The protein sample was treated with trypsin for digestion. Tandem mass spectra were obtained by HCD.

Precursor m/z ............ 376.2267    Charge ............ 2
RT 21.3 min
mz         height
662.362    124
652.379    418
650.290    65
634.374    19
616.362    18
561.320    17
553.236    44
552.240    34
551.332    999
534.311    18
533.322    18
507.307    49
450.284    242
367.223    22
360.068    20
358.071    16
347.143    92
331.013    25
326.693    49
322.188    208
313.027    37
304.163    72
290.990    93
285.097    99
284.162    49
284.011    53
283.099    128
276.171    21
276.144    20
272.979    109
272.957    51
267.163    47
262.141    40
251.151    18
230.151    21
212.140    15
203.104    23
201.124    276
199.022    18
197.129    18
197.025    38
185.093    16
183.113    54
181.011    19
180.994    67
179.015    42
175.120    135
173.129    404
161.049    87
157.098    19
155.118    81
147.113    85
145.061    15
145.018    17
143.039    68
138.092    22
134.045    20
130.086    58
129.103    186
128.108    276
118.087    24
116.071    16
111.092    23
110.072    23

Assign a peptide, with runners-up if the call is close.
VTTKFR
ID confidence: 99%

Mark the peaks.
173.129 a2
175.120 y1
183.113 b2-H2O
185.093 int. TT-H2O
201.124 b2
203.104 int. TT
212.140 int. TK-H2O
230.151 int. TK
267.163 y4-H2O(2+)
276.171 y4(2+)
284.162 b3-H2O
322.188 y2
326.693 y5(2+)
367.223 prec-H2O(2+)
450.284 y3
533.322 y4-H2O
534.311 y4-NH3
551.332 y4
634.374 y5-H2O
652.379 y5

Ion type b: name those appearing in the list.
b2.

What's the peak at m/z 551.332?
Ion: y4. m/z: 551.332. Corresponds to the last 4 residues (TKFR), charge 1+.

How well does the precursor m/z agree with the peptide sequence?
0.0 ppm, based on a calculated m/z of 376.2267.